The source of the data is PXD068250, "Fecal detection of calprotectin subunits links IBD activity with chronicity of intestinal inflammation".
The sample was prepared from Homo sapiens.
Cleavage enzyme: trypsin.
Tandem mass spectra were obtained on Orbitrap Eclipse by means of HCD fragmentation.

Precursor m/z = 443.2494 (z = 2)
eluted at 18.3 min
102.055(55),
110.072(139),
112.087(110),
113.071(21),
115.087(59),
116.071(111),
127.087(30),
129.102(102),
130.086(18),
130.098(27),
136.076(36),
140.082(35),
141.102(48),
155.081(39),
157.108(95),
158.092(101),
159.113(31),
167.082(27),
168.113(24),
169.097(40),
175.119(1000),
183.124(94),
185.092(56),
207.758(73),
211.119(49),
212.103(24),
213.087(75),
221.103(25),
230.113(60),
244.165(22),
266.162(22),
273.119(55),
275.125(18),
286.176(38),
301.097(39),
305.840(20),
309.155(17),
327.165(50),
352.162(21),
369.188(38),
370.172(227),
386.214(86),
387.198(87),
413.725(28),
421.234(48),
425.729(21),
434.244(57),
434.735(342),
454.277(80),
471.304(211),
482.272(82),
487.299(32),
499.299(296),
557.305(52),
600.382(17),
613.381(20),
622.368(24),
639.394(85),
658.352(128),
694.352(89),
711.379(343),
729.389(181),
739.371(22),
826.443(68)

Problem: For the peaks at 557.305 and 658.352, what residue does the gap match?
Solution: The peaks are 101.047 apart, matching threonine (T) with residue mass 101.048.

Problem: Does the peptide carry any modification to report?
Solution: No, none to report.

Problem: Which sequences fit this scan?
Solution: RATGIPDR 99%

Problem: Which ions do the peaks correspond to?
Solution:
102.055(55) ?,
110.072(139) ?,
112.087(110) Imm-R-NH3,
113.071(21) ?,
115.087(59) ?,
116.071(111) ?,
127.087(30) ?,
129.102(102) ?,
130.086(18) ?,
130.098(27) ?,
136.076(36) ?,
140.082(35) ?,
141.102(48) ?,
155.081(39) ?,
157.108(95) y1-H2O,
158.092(101) y1-NH3,
159.113(31) ?,
167.082(27) ?,
168.113(24) ?,
169.097(40) ?,
175.119(1000) y1,
183.124(94) ?,
185.092(56) int. PD-CO,
207.758(73) ?,
211.119(49) b2-NH3,
212.103(24) int. ATG-H2O,
213.087(75) int. PD,
221.103(25) ?,
230.113(60) int. ATG,
244.165(22) ?,
266.162(22) ?,
273.119(55) y2-NH3,
275.125(18) ?,
286.176(38) ?,
301.097(39) ?,
305.840(20) ?,
309.155(17) ?,
327.165(50) ?,
352.162(21) ?,
369.188(38) b4-NH3,
370.172(227) y3-NH3,
386.214(86) b4,
387.198(87) y3,
413.725(28) ?,
421.234(48) ?,
425.729(21) ?,
434.244(57) parent-H2O^2,
434.735(342) parent-NH3^2,
454.277(80) ?,
471.304(211) a5,
482.272(82) b5-NH3,
487.299(32) ?,
499.299(296) b5,
557.305(52) y5,
600.382(17) ?,
613.381(20) ?,
622.368(24) ?,
639.394(85) ?,
658.352(128) y6,
694.352(89) b7-NH3,
711.379(343) b7,
729.389(181) y7,
739.371(22) ?,
826.443(68) ?

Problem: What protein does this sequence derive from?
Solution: Immunoglobulin kappa variable 3D-20 (IGKV3D-20, A0A0C4DH25), residues 75 to 82 (other genes whose proteins hold it: 1).